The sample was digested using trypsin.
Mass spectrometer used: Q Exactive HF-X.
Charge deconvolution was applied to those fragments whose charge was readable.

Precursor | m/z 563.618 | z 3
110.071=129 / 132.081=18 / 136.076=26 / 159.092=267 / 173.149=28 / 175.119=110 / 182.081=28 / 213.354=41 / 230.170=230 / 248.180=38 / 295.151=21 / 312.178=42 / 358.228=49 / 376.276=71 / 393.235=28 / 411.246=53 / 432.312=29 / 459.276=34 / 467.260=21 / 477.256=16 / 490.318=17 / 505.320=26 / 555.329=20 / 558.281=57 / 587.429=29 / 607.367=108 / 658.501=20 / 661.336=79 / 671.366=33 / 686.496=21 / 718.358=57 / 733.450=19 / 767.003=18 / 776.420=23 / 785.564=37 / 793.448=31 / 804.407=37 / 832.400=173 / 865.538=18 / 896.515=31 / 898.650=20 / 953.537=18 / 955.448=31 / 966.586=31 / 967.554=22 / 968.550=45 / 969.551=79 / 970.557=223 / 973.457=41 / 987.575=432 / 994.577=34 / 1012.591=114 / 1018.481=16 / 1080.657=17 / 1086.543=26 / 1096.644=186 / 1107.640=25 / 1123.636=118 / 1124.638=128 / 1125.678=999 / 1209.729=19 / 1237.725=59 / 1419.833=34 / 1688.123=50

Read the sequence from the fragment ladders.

Neutral mass 1687.832 Da (precursor m/z 563.618, 3+).

y series, read from the C-terminus, beginning at water plus a proton (19.018):
y1 175.119: +156.101 = R
y2 312.178: +137.059 = H
y3 411.246: +99.068 = V
y4 558.281: +147.035 = M(+15.99)
y5 671.366: +113.085 = L/I
The last y ion falls 1017.47 short of MH+, which corresponds to residues left unassigned

The b series is read from the N-terminus and starts from a proton (1.007):
b1 358.228: +357.221 = Q with the terminal +229.16
b2 459.276: +101.048 = T
b4 661.336: +202.060 = a gap (could be A + M, or D + S, in either order)
b5 718.358: +57.022 = G
b6 832.400: +114.042 = N
b7 1018.481: +186.081 = W

Sequence with mass gaps: [TMT6plex]-QT[202.060 Da]GNWLM[Oxidation]VHR. L is written for L/I.

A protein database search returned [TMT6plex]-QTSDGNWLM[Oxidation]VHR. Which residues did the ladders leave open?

The gap of 202.060 is SD, calculated 202.059.
Whole peptide: calculated 1687.830 Da, measured 1687.832.

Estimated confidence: 99%
Peak annotations: 175.12 is y1+ +R, 312.18 is y2+ +H, 411.25 is y3+ +V, 558.28 is y4+ +M[Oxidation], 671.37 is y5+ +L, 358.23 is b1+ +[TMT6plex]-Q, 459.28 is b2+ +T, 661.34 is b4+ +SD, 718.36 is b5+ +G, 832.40 is b6+ +N, 1018.48 is b7+ +W, 295.15 is y2-NH3+, 393.24 is y3-H2O+, 607.37 is y5-CH4SO+, 793.45 is y6-CH4SO+, 804.41 is a6+, 110.07 is H immonium, 159.09 is W immonium, 230.17 is whole tag